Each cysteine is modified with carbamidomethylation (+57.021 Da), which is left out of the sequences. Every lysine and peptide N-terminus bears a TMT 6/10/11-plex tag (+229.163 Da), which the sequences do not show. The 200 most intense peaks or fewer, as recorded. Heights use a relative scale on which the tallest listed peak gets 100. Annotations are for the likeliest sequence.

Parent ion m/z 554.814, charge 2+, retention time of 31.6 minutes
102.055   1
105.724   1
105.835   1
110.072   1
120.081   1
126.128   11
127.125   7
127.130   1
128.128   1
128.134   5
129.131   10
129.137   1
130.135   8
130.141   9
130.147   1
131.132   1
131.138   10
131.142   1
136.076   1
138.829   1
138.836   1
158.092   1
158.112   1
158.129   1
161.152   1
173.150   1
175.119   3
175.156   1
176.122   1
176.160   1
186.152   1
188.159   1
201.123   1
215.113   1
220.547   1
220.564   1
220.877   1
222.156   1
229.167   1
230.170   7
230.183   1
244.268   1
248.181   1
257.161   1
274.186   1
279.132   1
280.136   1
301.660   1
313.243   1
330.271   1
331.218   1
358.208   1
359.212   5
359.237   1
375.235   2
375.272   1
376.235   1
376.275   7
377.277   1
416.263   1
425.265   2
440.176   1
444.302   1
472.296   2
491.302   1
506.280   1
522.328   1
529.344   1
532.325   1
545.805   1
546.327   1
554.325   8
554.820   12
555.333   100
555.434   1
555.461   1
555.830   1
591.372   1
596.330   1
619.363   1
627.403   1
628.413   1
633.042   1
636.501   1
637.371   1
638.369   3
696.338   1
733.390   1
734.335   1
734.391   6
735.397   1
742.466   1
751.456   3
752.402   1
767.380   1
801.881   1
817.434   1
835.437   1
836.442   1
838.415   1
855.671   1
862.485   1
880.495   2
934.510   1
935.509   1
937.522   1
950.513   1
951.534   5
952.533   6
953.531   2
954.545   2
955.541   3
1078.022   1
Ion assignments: 102.06: Imm-E, 120.08: Imm-F, 126.13: reporter, 127.13: reporter, 127.13: reporter, 128.13: reporter, 128.13: reporter, 129.13: reporter, 129.14: reporter, 130.14: reporter, 130.14: reporter, 130.15: reporter, 131.13: reporter, 131.14: reporter, 131.14: reporter, 158.09: y1-NH3, 175.12: y1, 176.12: y1 isotope, 230.17: tag ion, 257.16: y2-NH3, 274.19: y2, 331.22: a1, 358.21: y3-NH3, 359.21: b1, 375.24: y3, 376.24: y3 isotope, 506.28: b2, 545.81: parent-H2O++, 591.37: a3, 619.36: b3, 733.39: y6-NH3, 734.39: b4, 735.40: b4 isotope, 817.43: b5-H2O, 835.44: b5, 836.44: b5 isotope, 934.51: b6, 935.51: b6 isotope
Leading candidate: EFLDTVR (near certain, 99%)
Modifications: only the fixed ones | Theoretical neutral mass: 1107.6127 Da | Order not shown by the fragments: none
Likely also present: M[Oxidation]NQDAEVVLIQR/3 at m/z 554.30, with 416.26: y3, 529.34: y4, 628.41: y5, 734.34: b4

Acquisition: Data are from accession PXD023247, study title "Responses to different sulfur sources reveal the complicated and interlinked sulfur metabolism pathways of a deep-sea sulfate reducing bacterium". The sample was prepared from Oceanidesulfovibrio marinus. The sample: run type: fraction series; strain: CS1; material: cells. Proteins were cut into peptides with trypsin. Acquired on Q Exactive Plus with HCD.